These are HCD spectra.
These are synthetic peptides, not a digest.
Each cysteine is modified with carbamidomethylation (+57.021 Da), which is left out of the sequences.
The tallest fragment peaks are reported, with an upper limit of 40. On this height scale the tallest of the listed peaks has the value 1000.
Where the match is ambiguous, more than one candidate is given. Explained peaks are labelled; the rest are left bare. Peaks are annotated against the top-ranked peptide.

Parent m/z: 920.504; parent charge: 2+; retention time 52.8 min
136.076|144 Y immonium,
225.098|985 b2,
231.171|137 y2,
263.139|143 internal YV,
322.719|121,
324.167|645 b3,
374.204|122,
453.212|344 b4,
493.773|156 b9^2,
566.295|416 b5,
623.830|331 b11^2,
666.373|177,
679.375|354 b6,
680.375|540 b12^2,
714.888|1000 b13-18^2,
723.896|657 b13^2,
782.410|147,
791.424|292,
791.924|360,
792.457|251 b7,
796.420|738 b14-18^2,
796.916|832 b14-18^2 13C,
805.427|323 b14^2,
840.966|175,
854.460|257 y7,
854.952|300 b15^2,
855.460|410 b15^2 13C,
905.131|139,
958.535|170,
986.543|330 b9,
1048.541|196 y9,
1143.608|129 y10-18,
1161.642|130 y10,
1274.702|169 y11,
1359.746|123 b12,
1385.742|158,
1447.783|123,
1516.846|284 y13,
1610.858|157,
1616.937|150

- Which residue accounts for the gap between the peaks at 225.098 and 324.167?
  Gap 99.069: valine (V), residue mass 99.068.

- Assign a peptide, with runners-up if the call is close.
  - SHVELLLGHPYLSYVL (confident)

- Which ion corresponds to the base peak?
  For m/z 714.888, the assignment is b13-18^2: the first 13 residues (SHVELLLGHPYLS), charge 2+ after loss of water.

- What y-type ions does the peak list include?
  y2, y7, y9, y10, y11 and y13.